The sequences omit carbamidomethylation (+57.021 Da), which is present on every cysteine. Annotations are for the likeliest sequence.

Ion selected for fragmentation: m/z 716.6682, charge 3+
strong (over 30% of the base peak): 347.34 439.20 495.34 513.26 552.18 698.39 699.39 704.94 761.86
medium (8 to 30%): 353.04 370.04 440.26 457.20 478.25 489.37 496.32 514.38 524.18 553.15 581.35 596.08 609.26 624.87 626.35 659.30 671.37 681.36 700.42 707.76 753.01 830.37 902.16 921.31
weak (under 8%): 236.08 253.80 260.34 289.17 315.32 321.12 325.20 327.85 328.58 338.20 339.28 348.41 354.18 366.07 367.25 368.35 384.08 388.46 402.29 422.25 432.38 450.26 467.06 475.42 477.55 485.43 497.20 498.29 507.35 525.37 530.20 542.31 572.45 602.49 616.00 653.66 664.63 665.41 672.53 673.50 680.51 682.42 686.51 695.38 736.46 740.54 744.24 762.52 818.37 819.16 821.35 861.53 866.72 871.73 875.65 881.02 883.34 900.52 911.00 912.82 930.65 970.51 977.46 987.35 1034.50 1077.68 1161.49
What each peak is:
- 289.17: y2
- 489.37: y4
- 602.49: y5
- 659.30: y6
- 977.46: y9
- 1161.49: y11
- 581.35: y11^2
- 624.87: y12^2
- 704.94: y13^2
- 761.86: y14^2
- 911.00: y17^2
- 513.26: b5
- 626.35: b6
- 900.52: b8
- 830.37: b16^2
- 753.01: y14-H2O^2
- 902.16: y17-H2O^2
- 495.34: b5-H2O
- 609.26: b6-NH3
- 514.38: b5 isotope
Matches:
1. NNVANINCSPSGTCGITVNR [very high]
Mods: only the fixed ones | Chemical formula: C84H142N30O32S2 | Calculated mass: 2146.9848 Da | Bond coverage: 11 of 19 | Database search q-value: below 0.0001 | Order not shown by the fragments: N1-V3, A4-N5, P10-S11, G12-C14, T17-V18, N19-R20

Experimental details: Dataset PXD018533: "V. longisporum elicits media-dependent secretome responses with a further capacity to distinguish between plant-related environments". In terms of species, the sample is from Verticillium longisporum. Digest: trypsin. MS2 spectra: CID, acquired on LTQ Orbitrap Velos. MS2 resolution: low (0.5 m/z tolerance).